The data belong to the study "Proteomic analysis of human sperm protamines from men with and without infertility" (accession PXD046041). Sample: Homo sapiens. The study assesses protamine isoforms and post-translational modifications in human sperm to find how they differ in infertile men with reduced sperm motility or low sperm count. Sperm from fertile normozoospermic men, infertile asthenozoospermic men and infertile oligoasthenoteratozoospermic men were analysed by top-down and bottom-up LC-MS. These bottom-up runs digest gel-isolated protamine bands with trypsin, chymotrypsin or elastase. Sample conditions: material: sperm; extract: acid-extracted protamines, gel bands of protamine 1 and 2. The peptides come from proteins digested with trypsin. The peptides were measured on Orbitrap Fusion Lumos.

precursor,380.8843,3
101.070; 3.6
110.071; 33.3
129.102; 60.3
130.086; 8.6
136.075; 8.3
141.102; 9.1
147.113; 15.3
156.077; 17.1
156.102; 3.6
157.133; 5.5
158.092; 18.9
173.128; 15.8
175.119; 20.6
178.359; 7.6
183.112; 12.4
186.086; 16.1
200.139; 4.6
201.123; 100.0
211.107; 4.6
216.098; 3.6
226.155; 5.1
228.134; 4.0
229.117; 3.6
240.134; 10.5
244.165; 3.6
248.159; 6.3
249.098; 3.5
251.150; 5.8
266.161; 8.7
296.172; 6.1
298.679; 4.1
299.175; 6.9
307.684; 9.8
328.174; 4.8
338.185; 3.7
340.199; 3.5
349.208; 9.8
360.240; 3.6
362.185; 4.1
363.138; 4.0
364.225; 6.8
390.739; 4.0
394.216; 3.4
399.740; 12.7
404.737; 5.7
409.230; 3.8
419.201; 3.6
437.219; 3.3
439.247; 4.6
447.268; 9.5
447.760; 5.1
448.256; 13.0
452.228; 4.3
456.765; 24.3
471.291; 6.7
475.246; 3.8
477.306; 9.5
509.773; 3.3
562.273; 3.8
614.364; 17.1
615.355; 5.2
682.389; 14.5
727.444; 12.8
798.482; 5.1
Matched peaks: {"y(1)": 147.113, "y(2)": 248.159, "y(3)": 349.208, "y(4)": 477.306, "y(5)": 614.364, "y(5)++": 307.684, "y(6)": 727.444, "y(6)++": 364.225, "y(7)": 798.482, "y(7)++": 399.740, "y(8)++": 456.765, "b(2)": 229.117, "y(1)-H2O": 129.102, "y(1)-NH3": 130.086, "y(5)-H2O++": 298.679, "y(5)-NH3++": 299.175, "y(7)-H2O++": 390.739, "y(8)-H2O++": 447.760, "y(8)-NH3++": 448.256, "b(2)-H2O": 211.107, "a(2)": 201.123, "internal-NA-CO": 158.092, "internal-NA": 186.086, "internal-LN-CO": 200.139, "internal-LN": 228.134, "internal-LH": 251.150, "internal-HK": 266.161, "imm H": 110.071}
Possible identities:
- DLNALHKTTK (very high, 99%)
Chemical formula: C49H85N15O16
Calculated monoisotopic mass: 1139.6299 Da
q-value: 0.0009
Taxon: Homo sapiens
Cleavage: one end was not made by the enzyme
Stretches of unproven order: D1-L2